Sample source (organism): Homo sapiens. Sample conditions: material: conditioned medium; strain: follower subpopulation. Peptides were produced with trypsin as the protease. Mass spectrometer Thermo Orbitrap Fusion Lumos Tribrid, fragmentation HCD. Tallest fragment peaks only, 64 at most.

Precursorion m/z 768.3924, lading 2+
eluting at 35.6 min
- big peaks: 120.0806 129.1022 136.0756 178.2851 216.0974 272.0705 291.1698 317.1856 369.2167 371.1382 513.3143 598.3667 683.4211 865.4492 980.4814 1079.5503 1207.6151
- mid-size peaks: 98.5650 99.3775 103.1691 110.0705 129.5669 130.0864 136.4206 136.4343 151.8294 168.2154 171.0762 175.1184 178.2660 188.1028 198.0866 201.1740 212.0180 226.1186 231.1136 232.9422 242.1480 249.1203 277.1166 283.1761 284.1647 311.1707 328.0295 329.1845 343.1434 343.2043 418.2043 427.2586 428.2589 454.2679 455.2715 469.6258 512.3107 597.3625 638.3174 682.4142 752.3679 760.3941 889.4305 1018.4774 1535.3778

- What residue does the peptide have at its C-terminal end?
  Arginine (R).

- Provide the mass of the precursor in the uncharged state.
  1534.770 Da, found by subtracting 1.00728 from the m/z and multiplying the difference by 2.

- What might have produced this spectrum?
  NTLQVDINGFTTGR
P(correct): 99%

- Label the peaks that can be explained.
    175.1184 y1
  638.3174 y6
  752.3679 y7
  865.4492 y8
  980.4814 y9
  1079.5503 y10
  1207.6151 y11
  216.0974 b2
  329.1845 b3
  198.0866 b2-H2O
  311.1707 b3-H2O
  188.1028 a2
  120.0806 imm F

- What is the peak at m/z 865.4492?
  You are looking at y8 at m/z 865.4492, which corresponds to the last 8 residues (INGFTTGR), charge 1+.